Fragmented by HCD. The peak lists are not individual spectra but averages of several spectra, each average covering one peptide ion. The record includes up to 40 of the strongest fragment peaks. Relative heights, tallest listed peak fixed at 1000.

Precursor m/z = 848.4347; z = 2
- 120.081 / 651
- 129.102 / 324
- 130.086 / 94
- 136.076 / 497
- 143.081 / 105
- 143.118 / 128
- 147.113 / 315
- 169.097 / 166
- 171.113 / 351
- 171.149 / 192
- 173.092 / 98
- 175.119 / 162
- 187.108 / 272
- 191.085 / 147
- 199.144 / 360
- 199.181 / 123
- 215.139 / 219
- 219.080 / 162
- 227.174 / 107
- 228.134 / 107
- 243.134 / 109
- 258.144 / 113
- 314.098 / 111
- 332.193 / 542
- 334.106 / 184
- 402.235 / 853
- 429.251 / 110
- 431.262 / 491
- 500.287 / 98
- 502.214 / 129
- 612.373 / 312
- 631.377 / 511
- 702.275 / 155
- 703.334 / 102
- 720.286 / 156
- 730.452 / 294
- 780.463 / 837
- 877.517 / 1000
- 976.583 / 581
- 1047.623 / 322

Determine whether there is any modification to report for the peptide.
None to report.

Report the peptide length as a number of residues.
Length: 16 residues.

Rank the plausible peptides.
VSMDDTAVFVTVVGQK (prob. 99%)

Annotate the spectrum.
147.11 (y1); 332.19 (y3); 431.26 (y4); 631.38 (y6); 730.45 (y7); 877.52 (y8); 976.58 (y9); 1047.62 (y10); 187.11 (b2); 720.29 (b7); 129.10 (y1-H2O); 130.09 (y1-NH3); 258.14 (y2-NH3); 169.10 (b2-H2O); 702.28 (b7-H2O); 143.12 (int. AV-CO); 171.11 (int. AV); 171.15 (int. VV-CO); 173.09 (int. TA); 191.09 (int. SM-CO); 199.14 (int. VV); 219.08 (int. SM); 334.11 (int. SMD); 120.08 (immonium F)

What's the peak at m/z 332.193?
mz=332.193; ion=y3; description=the last 3 residues (GQK), charge 1+

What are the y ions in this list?
y1, y3, y4, y6, y7, y8, y9 and y10.

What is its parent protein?
Polyribonucleotide nucleotidyltransferase (pnp, P05055), residues 33 to 48.

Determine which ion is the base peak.
You are looking at y8 at m/z 877.517, which corresponds to the last 8 residues (FVTVVGQK), charge 1+.